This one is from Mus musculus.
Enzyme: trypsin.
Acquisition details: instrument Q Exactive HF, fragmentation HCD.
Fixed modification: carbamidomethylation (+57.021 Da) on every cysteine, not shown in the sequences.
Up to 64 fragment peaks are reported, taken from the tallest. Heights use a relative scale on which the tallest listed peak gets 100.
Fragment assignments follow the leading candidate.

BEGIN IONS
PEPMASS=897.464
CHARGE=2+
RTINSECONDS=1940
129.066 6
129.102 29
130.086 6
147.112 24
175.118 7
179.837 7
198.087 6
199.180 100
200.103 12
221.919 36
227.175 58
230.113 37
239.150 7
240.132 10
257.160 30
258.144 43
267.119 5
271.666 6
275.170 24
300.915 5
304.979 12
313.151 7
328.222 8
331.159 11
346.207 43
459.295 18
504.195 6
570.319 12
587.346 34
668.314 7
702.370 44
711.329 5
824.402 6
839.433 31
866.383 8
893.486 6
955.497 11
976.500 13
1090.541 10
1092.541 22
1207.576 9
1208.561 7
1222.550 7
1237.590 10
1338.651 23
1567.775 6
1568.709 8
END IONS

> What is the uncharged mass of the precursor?
Mass (neutral) 1792.913 Da, computed as (m/z − 1.00728) × 2.

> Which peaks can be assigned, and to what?
ion	m/z
y(1) +K	147.112
y(2) +Q	275.170
y(3) +A	346.207
y(4) +L	459.295
y(5) +Q	587.346
y(6) +N[+0.9840]	702.370
y(7) +H	839.433
y(8) +H	976.500
y(9) +N	1090.541
y(10) +F	1237.590
y(11) +T	1338.651
y(13) +TQ	1567.775
b(2) +LI	227.175
b(3) +T	328.222
b(8)	955.497
b(9) +H	1092.541
b(10) +N[+0.9840]	1207.576
b(11)^2 +Q	668.314
b(14)^2 +LAQ	824.402
y(1)-H2O	129.102
y(1)-NH3	130.086
y(2)-H2O	257.160
y(2)-NH3	258.144
y(5)-NH3	570.319
a(2)	199.180
internal AQ	200.103
internal TQ	230.113
internal TQT-H2O	313.151
internal TQT	331.159
internal NHHN[+0.9840]	504.195

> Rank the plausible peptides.
LITQTFNHHN[+0.9840]QLAQK [99%]

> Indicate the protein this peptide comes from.
Nuclear migration protein nudC (Nudc, O35685), residues 54 to 68.

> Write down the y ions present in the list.
y1, y2, y3, y4, y5, y6, y7, y8, y9, y10, y11 and y13.

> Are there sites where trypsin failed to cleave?
No, none.